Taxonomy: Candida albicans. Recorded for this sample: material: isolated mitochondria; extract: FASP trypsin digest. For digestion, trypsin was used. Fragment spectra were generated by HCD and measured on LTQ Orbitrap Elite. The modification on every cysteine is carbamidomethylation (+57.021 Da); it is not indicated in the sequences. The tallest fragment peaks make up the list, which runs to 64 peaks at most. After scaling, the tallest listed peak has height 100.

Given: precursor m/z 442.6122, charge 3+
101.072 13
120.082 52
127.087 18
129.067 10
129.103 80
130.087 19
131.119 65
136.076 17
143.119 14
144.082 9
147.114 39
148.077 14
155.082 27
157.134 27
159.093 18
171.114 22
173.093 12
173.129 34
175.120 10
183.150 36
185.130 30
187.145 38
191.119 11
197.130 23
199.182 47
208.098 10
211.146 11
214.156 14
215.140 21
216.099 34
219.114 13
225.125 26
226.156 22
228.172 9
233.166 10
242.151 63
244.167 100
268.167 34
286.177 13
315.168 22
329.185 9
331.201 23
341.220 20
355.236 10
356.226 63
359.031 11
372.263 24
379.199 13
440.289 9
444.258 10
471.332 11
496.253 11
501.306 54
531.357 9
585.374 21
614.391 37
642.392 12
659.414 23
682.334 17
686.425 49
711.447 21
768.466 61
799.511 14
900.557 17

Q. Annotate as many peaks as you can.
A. {"147.114": "y1", "244.167": "y2", "372.263": "y3", "471.332": "y4", "585.374": "y5", "686.425": "y6", "799.511": "y7", "900.557": "y8", "242.151": "b2", "355.236": "b3", "129.103": "y1-H2O", "130.087": "y1-NH3", "226.156": "y2-H2O", "225.125": "b2-NH3", "214.156": "a2", "268.167": "int. LAT-H2O", "286.177": "int. LAT", "315.168": "int. TNV", "329.185": "int. ITN", "101.072": "imm Q"}

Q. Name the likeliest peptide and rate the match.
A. LQLATITNVKPK
Match probability: 99%